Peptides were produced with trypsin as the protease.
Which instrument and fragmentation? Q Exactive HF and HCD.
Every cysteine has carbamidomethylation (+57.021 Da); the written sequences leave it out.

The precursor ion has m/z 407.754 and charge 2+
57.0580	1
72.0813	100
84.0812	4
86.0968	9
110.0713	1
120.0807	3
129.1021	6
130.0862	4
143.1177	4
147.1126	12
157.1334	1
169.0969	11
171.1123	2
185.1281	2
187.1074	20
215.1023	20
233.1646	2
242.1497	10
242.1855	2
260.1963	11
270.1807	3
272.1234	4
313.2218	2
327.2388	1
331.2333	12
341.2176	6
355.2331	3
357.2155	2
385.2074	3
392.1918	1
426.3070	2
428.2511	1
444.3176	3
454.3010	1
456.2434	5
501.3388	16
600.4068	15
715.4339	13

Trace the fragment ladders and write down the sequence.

The precursor at m/z 407.754 with charge 2+ has a neutral mass of 813.493 Da.

Starting from water plus a proton (19.018), the y series reads from the C-terminus:
y1 147.1126: +128.0948 = K
y2 260.1963: +113.0837 = L/I
y3 331.2333: +71.0370 = A
y4 444.3176: +113.0843 = L/I
y5 501.3388: +57.0212 = G
y6 600.4068: +99.0680 = V
y7 715.4339: +115.0271 = D
Whole peptide (MH+) minus the last y ion: 99.07 = V

Answer: the peptide is VDVGIALK, with calculated mass 813.496 Da. These steps cannot tell L from I.

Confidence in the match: 99%
Fragment matches: 72.0813 Imm-V; 84.0812 Imm-K-NH3; 86.0968 Imm-L/I; 129.1021 y1-H2O; 130.0862 y1-NH3; 143.1177 internal-GI-CO; 147.1126 y1; 157.1334 internal-IA-CO; 171.1123 internal-GI; 185.1281 internal-IA; 187.1074 a2; 215.1023 b2; 242.1497 internal-GIA; 242.1855 y2-H2O; 260.1963 y2; 270.1807 internal-VGI; 272.1234 internal-DVG; 313.2218 y3-H2O; 331.2333 y3; 341.2176 internal-VGIA; 355.2331 internal-GIAL; 385.2074 internal-DVGI; 426.3070 y4-H2O; 444.3176 y4; 501.3388 y5; 600.4068 y6; 715.4339 y7